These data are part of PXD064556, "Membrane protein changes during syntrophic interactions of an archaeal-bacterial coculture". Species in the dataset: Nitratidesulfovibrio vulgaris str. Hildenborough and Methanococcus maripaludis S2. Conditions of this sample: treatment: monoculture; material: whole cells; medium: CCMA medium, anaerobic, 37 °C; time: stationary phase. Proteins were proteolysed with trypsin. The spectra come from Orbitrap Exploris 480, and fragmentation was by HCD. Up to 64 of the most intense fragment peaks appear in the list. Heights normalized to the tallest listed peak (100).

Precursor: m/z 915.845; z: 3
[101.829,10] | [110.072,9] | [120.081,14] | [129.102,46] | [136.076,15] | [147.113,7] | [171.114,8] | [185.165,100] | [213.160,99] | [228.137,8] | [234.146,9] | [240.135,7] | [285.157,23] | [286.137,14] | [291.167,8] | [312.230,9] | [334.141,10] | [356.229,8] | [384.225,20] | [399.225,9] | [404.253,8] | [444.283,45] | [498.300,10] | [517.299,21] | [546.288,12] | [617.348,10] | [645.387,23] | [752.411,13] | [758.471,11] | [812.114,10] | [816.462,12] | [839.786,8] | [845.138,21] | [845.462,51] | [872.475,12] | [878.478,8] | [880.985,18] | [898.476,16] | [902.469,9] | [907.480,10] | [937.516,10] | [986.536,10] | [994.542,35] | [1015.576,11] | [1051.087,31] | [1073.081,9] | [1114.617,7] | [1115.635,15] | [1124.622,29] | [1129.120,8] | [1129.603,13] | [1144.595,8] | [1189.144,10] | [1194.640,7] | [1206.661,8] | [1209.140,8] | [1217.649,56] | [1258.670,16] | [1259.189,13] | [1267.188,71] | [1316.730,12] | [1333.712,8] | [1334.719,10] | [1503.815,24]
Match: IVVGEFLNIEKPEYVEQLKKLQE (confidence 0.99)
Mods: none | Calculated mass: 2744.5000 Da | Intensity explained: 60% | Backbone bonds with an ion: 14 of 22 | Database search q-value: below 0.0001 | Source protein: 2-oxoglutarate oxidoreductase beta subunit (korB, Q6LXN3) | Position in protein: 243-265 | Stretches of unproven order: L7-N8, P12-V15, E16-Q17, K20-E23
Peak annotations:
517.299: y4
645.387: y5
758.471: y6
1015.576: y8
1503.815: y12
752.411: y12++
816.462: y13++
880.985: y14++
937.516: y15++
1051.087: y17++
1124.622: y18++
1189.144: y19++
1217.649: y20++
1267.188: y21++
1316.730: y22++
213.160: b2
312.230: b3
498.300: b5
872.475: b8
1114.617: b10
994.542: b17++
1115.635: y18-H2O++
1209.140: y20-NH3++
1258.670: y21-NH3++
185.165: a2
228.137: LN internal
334.141: GEF internal
120.081: F immonium
136.076: Y immonium